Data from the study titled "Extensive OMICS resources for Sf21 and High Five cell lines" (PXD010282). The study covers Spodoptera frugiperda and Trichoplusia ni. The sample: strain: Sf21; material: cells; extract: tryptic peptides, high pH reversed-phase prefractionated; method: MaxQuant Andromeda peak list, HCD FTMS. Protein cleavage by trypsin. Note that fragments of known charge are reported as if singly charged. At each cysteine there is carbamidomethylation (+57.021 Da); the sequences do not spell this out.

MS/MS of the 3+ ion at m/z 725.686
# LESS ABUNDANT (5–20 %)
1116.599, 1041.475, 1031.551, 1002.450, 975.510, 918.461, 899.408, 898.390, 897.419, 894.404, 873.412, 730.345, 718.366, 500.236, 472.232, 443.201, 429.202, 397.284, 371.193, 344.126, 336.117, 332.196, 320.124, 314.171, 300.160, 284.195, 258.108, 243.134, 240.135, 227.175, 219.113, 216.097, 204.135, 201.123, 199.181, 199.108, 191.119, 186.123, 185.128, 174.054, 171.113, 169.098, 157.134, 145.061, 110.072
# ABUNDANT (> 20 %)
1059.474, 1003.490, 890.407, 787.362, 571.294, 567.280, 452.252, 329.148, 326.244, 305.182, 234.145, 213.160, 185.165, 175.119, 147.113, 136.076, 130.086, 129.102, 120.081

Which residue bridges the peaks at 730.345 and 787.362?
Gap of 57.017 observed, consistent with residue mass 57.021 for glycine (G).

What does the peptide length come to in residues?
The peptide is 20 residues long.

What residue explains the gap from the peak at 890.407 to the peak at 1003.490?
Peak-to-peak difference 113.083; matches leucine or isoleucine (L/I), residue mass 113.084.

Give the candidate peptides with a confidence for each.
1. KPMDVFGDLLGSQGYDFASK	0.99

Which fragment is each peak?
120.081 imm F, 129.102 y1-H2O, 130.086 y1-NH3, 136.076 imm Y, 145.061 int(GS), 147.113 y1, 171.113 int(LG), 191.119 int(FA-CO), 199.181 int(LL-CO), 216.097 int(SQ), 219.113 int(FA), 227.175 int(LL), 234.145 y2, 284.195 int(LLG), 305.182 y3, 320.124 int(FGD), 336.117 int(GYD), 344.126 int(PMD), 452.252 y4, 472.232 b4, 567.280 y5, 571.294 b5, 718.366 b6, 730.345 y6, 787.362 y7, 890.407 b8, 897.419 y8-H2O, 898.390 y8-NH3, 1002.450 y9, 1003.490 b9, 1041.475 y10-H2O, 1059.474 y10

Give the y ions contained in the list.
y1, y2, y3, y4, y5, y6, y7, y9 and y10.

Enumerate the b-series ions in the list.
b4, b5, b6, b8 and b9.